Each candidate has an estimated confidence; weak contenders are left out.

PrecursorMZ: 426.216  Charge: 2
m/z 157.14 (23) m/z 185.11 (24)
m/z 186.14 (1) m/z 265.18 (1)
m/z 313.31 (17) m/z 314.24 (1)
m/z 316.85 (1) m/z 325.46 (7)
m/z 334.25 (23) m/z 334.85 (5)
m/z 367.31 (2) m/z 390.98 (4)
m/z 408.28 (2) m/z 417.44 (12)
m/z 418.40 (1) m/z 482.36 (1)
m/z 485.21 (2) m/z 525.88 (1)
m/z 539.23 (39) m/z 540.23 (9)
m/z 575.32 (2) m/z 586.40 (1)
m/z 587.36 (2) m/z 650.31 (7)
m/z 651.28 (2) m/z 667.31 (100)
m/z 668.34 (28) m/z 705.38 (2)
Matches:
1. AIQGDGYK: 0.99
Theoretical neutral mass: 850.4185 Da | Matched intensity: 92% | Cleavages seen: 3 of 7 | Observed mass: 850.417 Da | Order taken from the database: G4-K8
Assigned peaks: [(539.23, "y5"), (667.31, "y6"), (334.25, "y6 2+"), (390.98, "y7 2+"), (185.11, "b2"), (313.31, "b3"), (650.31, "y6-NH3"), (325.46, "y6-H2O 2+"), (157.14, "a2"), (417.44, "prec-H2O 2+"), (540.23, "y5 iso1"), (651.28, "y6-NH3 iso1"), (668.34, "y6 iso1")]

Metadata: Species listed for the study: Bathymodiolus thermophilus and Bathymodiolus azoricus. Recorded for this sample: material: gill tissue. Peptides were produced with trypsin as the protease. Fragments were measured at unit resolution, so match them within 0.5 m/z.